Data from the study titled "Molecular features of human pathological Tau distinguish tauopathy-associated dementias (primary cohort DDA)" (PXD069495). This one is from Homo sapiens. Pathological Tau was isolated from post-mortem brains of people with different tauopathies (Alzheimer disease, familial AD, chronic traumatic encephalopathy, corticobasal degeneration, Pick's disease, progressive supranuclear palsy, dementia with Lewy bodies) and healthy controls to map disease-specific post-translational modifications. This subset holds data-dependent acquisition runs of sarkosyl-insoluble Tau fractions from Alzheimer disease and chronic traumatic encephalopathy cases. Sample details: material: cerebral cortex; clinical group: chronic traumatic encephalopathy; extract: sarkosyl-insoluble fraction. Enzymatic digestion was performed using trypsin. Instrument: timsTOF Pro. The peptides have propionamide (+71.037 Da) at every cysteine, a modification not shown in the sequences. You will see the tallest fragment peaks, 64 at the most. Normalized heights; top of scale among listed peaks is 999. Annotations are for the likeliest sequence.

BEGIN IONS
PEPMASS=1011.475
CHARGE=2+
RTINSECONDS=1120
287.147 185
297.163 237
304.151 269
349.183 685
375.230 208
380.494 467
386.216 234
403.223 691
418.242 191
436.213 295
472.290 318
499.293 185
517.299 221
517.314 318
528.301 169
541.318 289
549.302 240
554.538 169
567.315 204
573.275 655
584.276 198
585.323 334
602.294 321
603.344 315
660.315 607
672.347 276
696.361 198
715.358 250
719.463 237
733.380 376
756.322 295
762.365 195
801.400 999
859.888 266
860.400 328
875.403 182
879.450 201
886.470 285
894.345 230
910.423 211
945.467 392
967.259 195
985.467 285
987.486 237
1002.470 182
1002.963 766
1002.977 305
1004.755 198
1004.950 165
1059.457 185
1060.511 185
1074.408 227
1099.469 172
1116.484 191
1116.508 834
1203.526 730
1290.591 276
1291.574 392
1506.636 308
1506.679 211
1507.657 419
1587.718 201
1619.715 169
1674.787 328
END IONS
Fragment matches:
* 349.183 = y3 +SSR
* 436.213 = y4 +S
* 573.275 = y5 +H
* 660.315 = y6 +S
* 875.403 = y8 +NT
* 1116.508 = y11 +GPS
* 1203.526 = y12 +S
* 1290.591 = y13 +S
* 1506.636 = y15 +SE
* 1619.715 = y16 +L
* 859.888 = y17++ +V
* 910.423 = y18++ +T
* 304.151 = b3 +TTT
* 403.223 = b4 +V
* 603.344 = b6 +LS
* 1060.511 = b11
* 1099.469 = y11-NH3
* 585.323 = b6-H2O
* 801.400 = b8-H2O
* 945.467 = b10-H2O
* 1002.470 = precursor-H2O++
* 1002.963 = precursor-NH3++
* 1002.977 = precursor-H2O++ isotope
Hits:
- TTTVLSESSGPSNTSHSSSR, probability 99%
Molecular formula: C79H132N26O36; Monoisotopic mass: 2020.9298 Da; Share of listed intensity explained: 49%; Cleavages seen: 14 of 19; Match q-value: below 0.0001; Measured neutral mass: 2020.935 Da; Order taken from the database: G10-P11, N13-T14, S18-R20